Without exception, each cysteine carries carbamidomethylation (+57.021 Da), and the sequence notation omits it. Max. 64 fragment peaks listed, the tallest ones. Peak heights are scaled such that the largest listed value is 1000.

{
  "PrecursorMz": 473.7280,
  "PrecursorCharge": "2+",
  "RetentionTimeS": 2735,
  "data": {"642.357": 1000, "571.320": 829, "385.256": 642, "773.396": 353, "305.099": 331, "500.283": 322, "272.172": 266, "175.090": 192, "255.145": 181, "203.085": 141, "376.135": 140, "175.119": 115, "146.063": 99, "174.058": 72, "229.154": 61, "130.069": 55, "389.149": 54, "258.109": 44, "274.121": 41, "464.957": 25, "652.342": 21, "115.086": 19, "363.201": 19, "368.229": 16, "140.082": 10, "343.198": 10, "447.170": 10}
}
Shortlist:
1. [Acetyl]-MMAADIPR, probability 99%
PTMs: acetylation on the N-terminus
Chemical formula: C39H67N11O12S2
Bond coverage: 7 of 7
Taxon: Homo sapiens
Observed mass: 945.441 Da
Residues whose order the peaks leave open: none
Fragment assignments:
175.119 y1 +R
272.172 y2 +P
385.256 y3 +I
500.283 y4 +D
571.320 y5 +A
642.357 y6 +A
773.396 y7 +M
174.058 b1 +[Acetyl]-M
305.099 b2 +M
376.135 b3 +A
447.170 b4 +A
255.145 y2-17
368.229 y3-17
146.063 a1
175.090 int MA-28
203.085 int MA
258.109 int AAD
274.121 int MAA
389.149 int MAAD

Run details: This sample is of Homo sapiens origin. The digest was prepared with trypsin. Fragment ions were generated by HCD.